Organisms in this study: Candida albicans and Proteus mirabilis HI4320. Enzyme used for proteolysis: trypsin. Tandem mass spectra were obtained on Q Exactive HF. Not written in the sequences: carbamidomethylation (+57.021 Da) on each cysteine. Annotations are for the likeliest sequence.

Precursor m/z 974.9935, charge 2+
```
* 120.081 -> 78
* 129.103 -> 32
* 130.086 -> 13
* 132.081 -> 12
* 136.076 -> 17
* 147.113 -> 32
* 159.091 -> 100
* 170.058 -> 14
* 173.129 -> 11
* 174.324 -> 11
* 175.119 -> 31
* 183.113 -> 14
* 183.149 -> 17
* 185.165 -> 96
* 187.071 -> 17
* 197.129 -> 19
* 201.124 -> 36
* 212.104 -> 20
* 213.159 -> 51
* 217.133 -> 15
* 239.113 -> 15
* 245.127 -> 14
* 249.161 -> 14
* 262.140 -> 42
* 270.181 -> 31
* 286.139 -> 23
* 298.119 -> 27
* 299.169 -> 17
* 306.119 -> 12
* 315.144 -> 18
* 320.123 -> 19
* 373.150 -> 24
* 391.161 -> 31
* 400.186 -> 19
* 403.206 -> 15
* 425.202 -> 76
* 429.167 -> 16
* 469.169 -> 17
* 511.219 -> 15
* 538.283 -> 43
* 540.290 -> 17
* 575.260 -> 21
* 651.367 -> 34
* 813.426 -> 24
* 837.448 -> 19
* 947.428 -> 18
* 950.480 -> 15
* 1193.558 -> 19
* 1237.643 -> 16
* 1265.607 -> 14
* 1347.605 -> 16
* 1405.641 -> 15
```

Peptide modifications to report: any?
Modifications to report: none.

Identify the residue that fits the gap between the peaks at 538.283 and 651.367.
gap=113.084; residue=leucine or isoleucine (L/I); residue mass=113.084

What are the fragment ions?
y1 +K 147.113, y2 +D 262.140, y3 +Y 425.202, y4 +I 538.283, y5 +L 651.367, y6 +W 837.448, b2 +IV 213.159, b3 +G 270.181, y1-18 129.103, y1-17 130.086, a2 185.165, GE internal 187.071, VGE internal 286.139, WQ internal 315.144, GEW internal 373.150, immonium Y 136.076, immonium W 159.091

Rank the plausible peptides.
IVGEWQGENVWLIYDK
Confidence: very strong

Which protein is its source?
NAD-capped RNA hydrolase NudC (nudC, B4EYT9, Proteus mirabilis), residues 46 to 61.

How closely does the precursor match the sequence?
Error in ppm: -0.3 (calculated m/z 974.9938).

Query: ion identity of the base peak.
The signal at m/z 159.091 corresponds to immonium W, namely the immonium ion of tryptophan.

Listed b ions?
b2 and b3.